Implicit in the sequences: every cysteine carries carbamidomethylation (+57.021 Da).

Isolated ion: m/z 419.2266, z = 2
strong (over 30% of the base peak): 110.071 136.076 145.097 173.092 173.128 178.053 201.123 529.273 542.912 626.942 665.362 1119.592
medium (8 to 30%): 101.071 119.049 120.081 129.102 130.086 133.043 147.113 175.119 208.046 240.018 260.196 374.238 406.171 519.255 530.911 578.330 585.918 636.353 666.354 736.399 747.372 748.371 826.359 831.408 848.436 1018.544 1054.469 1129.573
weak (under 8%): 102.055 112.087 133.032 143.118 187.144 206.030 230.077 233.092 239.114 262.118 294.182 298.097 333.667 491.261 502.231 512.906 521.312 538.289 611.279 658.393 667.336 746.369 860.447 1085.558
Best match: TASGFNIK (99%)
Precursor error: -0.7 ppm | Share of listed intensity explained: 27% | Bonds covered: 7 of 7 | Specificity: one end was not made by the enzyme
Fragment ions: 120.081 -> immonium F; 129.102 -> y1-H2O; 130.086 -> y1-NH3; 145.097 -> a2; 147.113 -> y1; 173.092 -> b2; 260.196 -> y2; 374.238 -> y3; 406.171 -> int(SGFN); 521.312 -> y4; 578.330 -> y5; 665.362 -> y6; 736.399 -> y7

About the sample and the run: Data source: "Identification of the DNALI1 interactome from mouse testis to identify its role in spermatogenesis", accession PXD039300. Sampled organism(s): Mus musculus. Sample conditions: material: testis; genotype: wild type; treatment: anti-DNALI1 immunoprecipitation; extract: anti-DNALI1 immunoprecipitate; method: Orbitrap Fusion HCD DDA. The sample was digested using trypsin. Processing: isotope clusters collapsed and converted to charge 1; other peaks left as measured.